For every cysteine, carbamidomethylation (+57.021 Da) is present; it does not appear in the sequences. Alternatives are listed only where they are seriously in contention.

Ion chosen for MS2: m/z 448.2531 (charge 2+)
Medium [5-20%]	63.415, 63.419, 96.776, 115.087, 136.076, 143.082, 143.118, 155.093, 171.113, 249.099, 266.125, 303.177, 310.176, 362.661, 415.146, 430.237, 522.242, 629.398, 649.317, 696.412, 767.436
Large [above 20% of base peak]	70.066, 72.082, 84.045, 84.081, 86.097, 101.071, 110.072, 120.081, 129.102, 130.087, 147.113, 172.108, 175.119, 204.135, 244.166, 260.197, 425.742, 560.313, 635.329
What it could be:
1. HQGAGAILK with an M+1 precursor (0.60)
Neutral mass: 894.492 Da (M+1 peak)
Identified fragments: 86.097 (L/I immonium), 110.072 (H immonium), 129.102 (y1-H2O+), 147.113 (y1+), 101.071 (Q immonium), 130.087 (y1-NH3+), 84.081 (K-NH3 immonium), 635.329 (b7+), 84.045 (Q-NH3 immonium), 260.197 (y2+), 266.125 (b2+), 629.398 (y7+), 522.242 (b6+), 249.099 (b2-NH3+)

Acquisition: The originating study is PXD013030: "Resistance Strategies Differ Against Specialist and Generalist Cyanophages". Recorded for this sample: organism: Synechococcus; treatment: cyanophage infection. Digestion was done with trypsin. Instrument = Q Exactive; fragmentation = HCD.